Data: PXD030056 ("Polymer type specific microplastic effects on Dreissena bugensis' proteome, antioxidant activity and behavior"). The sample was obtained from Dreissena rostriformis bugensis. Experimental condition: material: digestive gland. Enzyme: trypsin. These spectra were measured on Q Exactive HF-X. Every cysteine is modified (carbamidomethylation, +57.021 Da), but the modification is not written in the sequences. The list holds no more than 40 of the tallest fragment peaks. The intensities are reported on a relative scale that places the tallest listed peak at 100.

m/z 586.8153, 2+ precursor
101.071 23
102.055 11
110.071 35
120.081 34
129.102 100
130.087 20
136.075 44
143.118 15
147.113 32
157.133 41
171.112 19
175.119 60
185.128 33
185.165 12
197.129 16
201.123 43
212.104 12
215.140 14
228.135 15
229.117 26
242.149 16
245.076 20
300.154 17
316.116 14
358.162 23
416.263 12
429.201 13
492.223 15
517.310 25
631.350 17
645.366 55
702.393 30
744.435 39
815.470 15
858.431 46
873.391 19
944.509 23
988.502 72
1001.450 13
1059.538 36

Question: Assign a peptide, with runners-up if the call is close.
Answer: IADEVQTGLAR
Estimated probability: 99%

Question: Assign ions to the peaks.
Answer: 101.071 (Q immonium); 102.055 (E immonium); 157.133 (a2); 175.119 (y1); 185.128 (b2); 242.149 (internal GLA); 300.154 (b3); 316.116 (internal ADE); 416.263 (y4); 429.201 (b4); 517.310 (y5); 645.366 (y6); 744.435 (y7); 988.502 (y9); 1059.538 (y10)